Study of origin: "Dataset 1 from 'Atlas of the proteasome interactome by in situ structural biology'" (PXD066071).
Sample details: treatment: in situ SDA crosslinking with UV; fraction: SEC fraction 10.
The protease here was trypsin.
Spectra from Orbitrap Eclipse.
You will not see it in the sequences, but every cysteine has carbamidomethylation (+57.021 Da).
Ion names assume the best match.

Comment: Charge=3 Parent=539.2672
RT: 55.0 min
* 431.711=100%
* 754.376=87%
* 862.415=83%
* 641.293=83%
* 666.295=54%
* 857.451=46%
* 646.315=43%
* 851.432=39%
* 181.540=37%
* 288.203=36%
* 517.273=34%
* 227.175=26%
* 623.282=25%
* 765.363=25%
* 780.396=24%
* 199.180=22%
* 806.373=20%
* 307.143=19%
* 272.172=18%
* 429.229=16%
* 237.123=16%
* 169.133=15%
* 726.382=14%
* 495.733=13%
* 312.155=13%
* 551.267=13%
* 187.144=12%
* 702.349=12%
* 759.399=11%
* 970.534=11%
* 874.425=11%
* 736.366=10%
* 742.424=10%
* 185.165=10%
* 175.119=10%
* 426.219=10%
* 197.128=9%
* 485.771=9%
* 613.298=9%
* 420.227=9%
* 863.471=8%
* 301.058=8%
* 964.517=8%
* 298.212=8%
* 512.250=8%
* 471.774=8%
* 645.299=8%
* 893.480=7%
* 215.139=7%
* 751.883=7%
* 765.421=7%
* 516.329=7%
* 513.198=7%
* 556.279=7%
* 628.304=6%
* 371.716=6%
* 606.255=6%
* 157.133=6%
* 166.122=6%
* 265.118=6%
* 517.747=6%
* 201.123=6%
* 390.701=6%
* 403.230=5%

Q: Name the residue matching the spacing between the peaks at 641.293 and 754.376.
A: A difference of 113.083 is observed; it matches leucine or isoleucine (L/I), residue mass 113.084.

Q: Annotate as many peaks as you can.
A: y2 (307.143), y3 (420.227), y4 (551.267), y5 (666.295), y6 (765.363), y7 (862.415), y7(2+) (431.711), b4 (512.250), b5 (641.293), b6 (754.376), b7 (851.432), b7(2+) (426.219), b5-H2O (623.282), b6-H2O (736.366), a5 (613.298), a6 (726.382), internal PV-CO (169.133), internal PV (197.128), internal PVD (312.155), internal YGYE (513.198), internal PVDML (556.279)

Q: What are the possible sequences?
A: KYGYEIPVDMLCK - very strong

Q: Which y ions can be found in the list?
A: y2, y3, y4, y5, y6 and y7.

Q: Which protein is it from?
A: Proteasome subunit alpha type-6 (PSMA6, P60900), residues 104 to 116.

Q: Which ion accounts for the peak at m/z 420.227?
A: m/z 420.227 is due to y3, that is, the last 3 residues (LCK), charge 1+.